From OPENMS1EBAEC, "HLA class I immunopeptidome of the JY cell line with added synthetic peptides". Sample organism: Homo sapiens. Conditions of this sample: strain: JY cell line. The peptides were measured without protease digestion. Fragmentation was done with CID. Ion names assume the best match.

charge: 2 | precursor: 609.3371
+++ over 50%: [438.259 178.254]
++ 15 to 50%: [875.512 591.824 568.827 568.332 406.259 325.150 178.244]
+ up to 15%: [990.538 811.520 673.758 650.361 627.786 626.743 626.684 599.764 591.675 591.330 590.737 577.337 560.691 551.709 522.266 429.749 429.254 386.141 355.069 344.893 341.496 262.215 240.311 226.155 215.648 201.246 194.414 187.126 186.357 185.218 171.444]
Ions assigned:
| m/z | ion |
|---|---|
| 522.266 | y4 |
| 650.361 | y5 |
| 875.512 | y7 |
| 438.259 | y7++ |
| 990.538 | y8 |
| 406.259 | y7-CH4SO++ |
| 429.254 | y7-H2O++ |
| 429.749 | y7-NH3++ |
| 325.150 | b3-H2O |
| 577.337 | precursor-CH4SO++ |
Best match: QVDPKKRISM(ox) - 0.90
Modified residues: oxidation on M10 | Calculated mass: 1216.6598 Da | Error: -0.1 ppm | Cleavages seen: 4 of 9 | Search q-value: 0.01 | Species: Homo sapiens | Measured neutral mass: 1216.660 Da | Residues whose order the peaks leave open: Q1-V2, P4-K5, R7-M10